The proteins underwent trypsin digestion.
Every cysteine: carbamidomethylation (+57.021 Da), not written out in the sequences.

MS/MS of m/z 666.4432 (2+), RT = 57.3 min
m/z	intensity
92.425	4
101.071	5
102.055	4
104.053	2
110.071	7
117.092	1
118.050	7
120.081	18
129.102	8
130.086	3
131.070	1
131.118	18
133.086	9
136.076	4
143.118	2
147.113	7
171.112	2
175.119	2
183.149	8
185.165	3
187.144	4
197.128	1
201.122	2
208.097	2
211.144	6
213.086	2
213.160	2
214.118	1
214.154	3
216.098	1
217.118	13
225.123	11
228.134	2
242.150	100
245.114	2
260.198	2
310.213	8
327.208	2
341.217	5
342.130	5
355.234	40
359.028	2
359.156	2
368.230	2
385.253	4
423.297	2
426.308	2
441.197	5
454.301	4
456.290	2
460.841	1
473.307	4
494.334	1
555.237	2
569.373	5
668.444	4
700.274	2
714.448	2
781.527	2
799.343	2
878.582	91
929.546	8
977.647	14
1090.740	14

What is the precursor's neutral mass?
Taking the proton mass 1.00728 off the m/z and then multiplying by 2 gives 1330.872 Da.

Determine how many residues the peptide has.
12 residues long.

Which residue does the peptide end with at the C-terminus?
The residue is arginine (R).

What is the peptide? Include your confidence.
{"LQIVPIVIAPLR": "99%"}

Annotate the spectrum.
101.071 imm Q | 175.119 y(1) | 183.149 int PI-CO | 185.165 int IV-CO | 197.128 int VP | 211.144 int PI | 213.160 int IV | 214.154 a(2) | 225.123 b(2)-NH3 | 242.150 b(2) | 310.213 int IVP | 341.217 int QIV | 355.234 b(3) | 368.230 y(3)-NH3 | 385.253 y(3) | 423.297 int IVPI | 426.308 a(4) | 454.301 b(4) | 456.290 y(4) | 494.334 int PIVIA | 569.373 y(5) | 668.444 y(6) | 781.527 y(7) | 878.582 y(8) | 977.647 y(9) | 1090.740 y(10)

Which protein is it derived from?
AAA family ATPase (BB432_03255, A0AAX0RID3, Helicobacter pylori), residues 297 to 308 (shared; other genes: 4).

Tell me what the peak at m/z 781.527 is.
The peak at m/z 781.527 belongs to y(7), i.e. the last 7 residues (IVIAPLR), charge 1+.

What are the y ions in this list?
y1, y3, y4, y5, y6, y7, y8, y9 and y10.